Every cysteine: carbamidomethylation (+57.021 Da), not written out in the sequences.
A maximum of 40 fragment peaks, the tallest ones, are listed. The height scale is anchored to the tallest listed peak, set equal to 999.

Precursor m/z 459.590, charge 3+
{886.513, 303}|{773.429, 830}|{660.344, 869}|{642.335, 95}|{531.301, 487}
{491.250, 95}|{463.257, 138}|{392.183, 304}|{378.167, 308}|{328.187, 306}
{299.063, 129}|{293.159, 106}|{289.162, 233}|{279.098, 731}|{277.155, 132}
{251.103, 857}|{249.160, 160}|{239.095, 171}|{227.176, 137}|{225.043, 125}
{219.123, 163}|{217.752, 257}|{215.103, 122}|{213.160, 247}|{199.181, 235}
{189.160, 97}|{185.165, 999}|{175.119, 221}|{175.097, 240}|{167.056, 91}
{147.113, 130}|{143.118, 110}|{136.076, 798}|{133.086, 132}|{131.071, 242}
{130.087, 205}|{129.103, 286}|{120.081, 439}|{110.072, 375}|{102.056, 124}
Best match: IVDYLLEK[GG]NR (prob. 99%)
PTMs: a diglycine remnant of ubiquitin on K8 | Calculated mass: 1375.7460 Da | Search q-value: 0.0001 | Protein match: Unconventional myosin-X (MYO10, Q9HD67) | Residues: 240-249 | Precursor neutral mass: 1375.748 Da | Order taken from the database: I1-V2
Labelled peaks: 175.119: y1 | 289.162: y2 | 531.301: y3 | 660.344: y4 | 773.429: y5 | 886.513: y6 | 213.160: b2 | 328.187: b3 | 491.250: b4 | 642.335: y4-H2O | 185.165: a2 | 463.257: a4 | 199.181: internal LL-CO | 215.103: internal VD | 227.176: internal LL | 249.160: internal YL-CO | 251.103: internal DY-CO | 277.155: internal YL | 279.098: internal DY | 378.167: internal VDY | 392.183: internal DYL | 102.056: E immonium | 136.076: Y immonium

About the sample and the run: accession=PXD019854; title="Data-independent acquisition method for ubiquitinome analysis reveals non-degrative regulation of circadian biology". Sample from Homo sapiens. Experimental condition: strain: U2OS; material: cells; treatment: MG132 (proteasome inhibitor); dose: 10 µM; time: 4 h; medium: DMEM with 10% fetal bovine serum; extract: diGly (K-ε-GG) antibody enrichment; fraction: pool P1. Digestion protease: trypsin. Recorded with HCD fragmentation (instrument: Q Exactive).